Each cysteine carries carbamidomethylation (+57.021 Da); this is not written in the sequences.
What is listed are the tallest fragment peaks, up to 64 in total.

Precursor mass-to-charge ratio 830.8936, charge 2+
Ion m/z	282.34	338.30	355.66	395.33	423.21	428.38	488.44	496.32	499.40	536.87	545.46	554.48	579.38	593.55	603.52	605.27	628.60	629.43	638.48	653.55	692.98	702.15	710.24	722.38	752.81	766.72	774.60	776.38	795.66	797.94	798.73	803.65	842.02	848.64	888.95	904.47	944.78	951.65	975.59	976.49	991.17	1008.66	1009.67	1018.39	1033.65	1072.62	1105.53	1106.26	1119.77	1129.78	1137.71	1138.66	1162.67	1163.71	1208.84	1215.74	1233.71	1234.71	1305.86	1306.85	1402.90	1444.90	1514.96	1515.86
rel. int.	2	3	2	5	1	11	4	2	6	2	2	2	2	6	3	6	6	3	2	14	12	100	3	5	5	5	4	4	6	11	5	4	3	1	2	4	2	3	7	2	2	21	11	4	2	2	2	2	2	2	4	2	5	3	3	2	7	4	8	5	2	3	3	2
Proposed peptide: (fo)-ETPPAEGEGHEAPIAK, 0.75; alternatively ET(fo)PPAEGEGHEAPIAK, 0.15
These differ only in where the modification sits.
From protein: SH3 and PX domain-containing protein 2A (SH3PXD2A, Q5TCZ1)
Organism: Homo sapiens
Fragment matches under the best match: 338.30 -> b(3)-H2O+; 428.38 -> y(4)+; 499.40 -> y(5)+; 628.60 -> y(6)+; 653.55 -> b(6)+ or y(13)++; 692.98 -> y(14)-H2O++; 702.15 -> y(14)++; 951.65 -> y(9)+; 1008.66 -> y(10)+; 1009.67 -> y(10)+ isotope; 1033.65 -> b(10)+; 1119.77 -> y(11)-H2O+; 1137.71 -> y(11)+; 1138.66 -> y(11)+ isotope; 1162.67 -> b(11)+; 1163.71 -> b(11)+ isotope; 1208.84 -> y(12)+; 1233.71 -> b(12)+; 1234.71 -> b(12)+ isotope; 1305.86 -> y(13)+; 1306.85 -> y(13)+ isotope; 1402.90 -> y(14)+; 1514.96 -> b(15)+; 1515.86 -> b(15)+ isotope

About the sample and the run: The sample derives from Homo sapiens. Protease used: trypsin. Mass spectrometer used: LTQ Orbitrap Velos. The fragment scans are low resolution (about ±0.5 m/z).